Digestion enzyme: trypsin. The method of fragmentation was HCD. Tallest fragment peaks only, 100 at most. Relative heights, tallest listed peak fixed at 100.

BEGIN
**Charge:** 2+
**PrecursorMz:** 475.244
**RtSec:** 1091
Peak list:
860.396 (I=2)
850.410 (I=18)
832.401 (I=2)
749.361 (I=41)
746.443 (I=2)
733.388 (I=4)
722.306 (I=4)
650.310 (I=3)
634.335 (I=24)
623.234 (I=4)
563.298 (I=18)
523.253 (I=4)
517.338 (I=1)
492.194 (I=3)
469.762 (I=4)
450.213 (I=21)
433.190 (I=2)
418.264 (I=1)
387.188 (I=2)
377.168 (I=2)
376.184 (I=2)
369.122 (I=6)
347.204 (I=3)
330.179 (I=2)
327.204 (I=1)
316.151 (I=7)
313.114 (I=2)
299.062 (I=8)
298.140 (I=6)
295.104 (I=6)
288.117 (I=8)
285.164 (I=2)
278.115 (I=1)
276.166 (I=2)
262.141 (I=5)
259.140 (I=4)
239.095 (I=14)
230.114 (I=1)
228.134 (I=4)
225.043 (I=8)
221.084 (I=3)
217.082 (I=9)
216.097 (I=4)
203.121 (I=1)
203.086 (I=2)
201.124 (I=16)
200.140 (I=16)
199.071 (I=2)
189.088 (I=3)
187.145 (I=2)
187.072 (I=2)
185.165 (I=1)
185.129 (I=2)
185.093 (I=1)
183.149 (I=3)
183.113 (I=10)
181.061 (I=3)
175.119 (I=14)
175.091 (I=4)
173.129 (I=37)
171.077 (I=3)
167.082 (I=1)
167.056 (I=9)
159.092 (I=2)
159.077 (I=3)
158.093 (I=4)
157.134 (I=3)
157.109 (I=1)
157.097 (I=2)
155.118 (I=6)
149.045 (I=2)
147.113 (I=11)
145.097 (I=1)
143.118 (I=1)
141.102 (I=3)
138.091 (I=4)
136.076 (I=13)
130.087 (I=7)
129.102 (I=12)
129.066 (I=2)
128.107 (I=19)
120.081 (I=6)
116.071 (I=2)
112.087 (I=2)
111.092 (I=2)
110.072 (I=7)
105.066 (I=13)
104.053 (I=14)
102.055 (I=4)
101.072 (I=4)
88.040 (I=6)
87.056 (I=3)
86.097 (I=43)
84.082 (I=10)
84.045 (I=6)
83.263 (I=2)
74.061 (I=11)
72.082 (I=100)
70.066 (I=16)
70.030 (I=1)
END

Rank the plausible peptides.
VTDALCATR
Match confidence: very strong, 99%

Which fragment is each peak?
| m/z | ion |
|---|---|
| 175.119 | y1 |
| 276.166 | y2 |
| 347.204 | y3 |
| 450.213 | y4 |
| 563.298 | y5 |
| 634.335 | y6 |
| 749.361 | y7 |
| 850.410 | y8 |
| 201.124 | b2 |
| 316.151 | b3 |
| 387.188 | b4 |
| 157.109 | y1-H2O |
| 158.093 | y1-NH3 |
| 259.140 | y2-NH3 |
| 330.179 | y3-NH3 |
| 433.190 | y4-NH3 |
| 832.401 | y8-H2O |
| 183.113 | b2-H2O |
| 298.140 | b3-H2O |
| 173.129 | a2 |
| 157.134 | int AL-CO |
| 159.077 | int DA-CO |
| 185.129 | int AL |
| 187.072 | int DA |
| 189.088 | int TD-CO |
| 199.071 | int TD-H2O |
| 217.082 | int TD |
| 288.117 | int TDA |
| 72.082 | immonium V |
| 74.061 | immonium T |
| 86.097 | immonium L/I |
| 88.040 | immonium D |
| 112.087 | immonium R-NH3 |